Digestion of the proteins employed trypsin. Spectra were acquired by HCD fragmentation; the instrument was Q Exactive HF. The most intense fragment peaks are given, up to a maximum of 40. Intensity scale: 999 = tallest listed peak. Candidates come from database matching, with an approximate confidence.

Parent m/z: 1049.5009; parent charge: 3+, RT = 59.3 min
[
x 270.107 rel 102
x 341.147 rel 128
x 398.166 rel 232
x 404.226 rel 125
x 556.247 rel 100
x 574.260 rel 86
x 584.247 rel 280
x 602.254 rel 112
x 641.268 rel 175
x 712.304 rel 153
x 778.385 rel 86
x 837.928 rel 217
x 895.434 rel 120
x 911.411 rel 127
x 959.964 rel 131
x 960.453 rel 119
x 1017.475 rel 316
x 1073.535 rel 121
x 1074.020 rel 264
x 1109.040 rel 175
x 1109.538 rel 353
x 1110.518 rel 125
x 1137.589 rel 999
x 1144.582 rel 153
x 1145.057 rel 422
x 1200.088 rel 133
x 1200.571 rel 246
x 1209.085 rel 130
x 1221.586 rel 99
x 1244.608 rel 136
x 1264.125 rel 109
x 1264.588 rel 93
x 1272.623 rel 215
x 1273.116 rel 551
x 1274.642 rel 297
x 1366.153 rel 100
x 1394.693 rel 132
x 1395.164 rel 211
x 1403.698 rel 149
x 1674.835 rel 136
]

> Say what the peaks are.
y11 (1137.589), y25++ (1273.116), y22++ (1145.057), y21++ (1109.538), y19++ (1017.475), y12 (1274.642), b6-H2O (584.247), y20++ (1074.020), y23-NH3++ (1200.571), b5-H2O (398.166), y16++ (837.928), b7-H2O (641.268), b8-H2O (712.304), y13 (1403.698), y24++ (1244.608), y16 (1674.835), y23-H2O++ (1200.088), y18++ (959.964), y23++ (1209.085), b4-H2O (341.147), b10-H2O (911.411), y4 (404.226), y17++ (895.434), b6 (602.254), b3-H2O (270.107), y26++ (1366.153), y25-NH3++ (1264.588), a6 (574.260)

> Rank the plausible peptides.
EGTAGWGAQAAIDEN[Deamidated]GTLEHPYSTTAIAGTR
Match probability: 0.98
Competing matches: n/a

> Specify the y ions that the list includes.
y4, y11, y12, y13, y16, y17, y18, y19, y20, y21, y22, y23, y24, y25 and y26.

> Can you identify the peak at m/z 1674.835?
The annotation at m/z 1674.835 is y16, which stands for the last 16 residues (GTLEHPYSTTAIAGTR), charge 1+.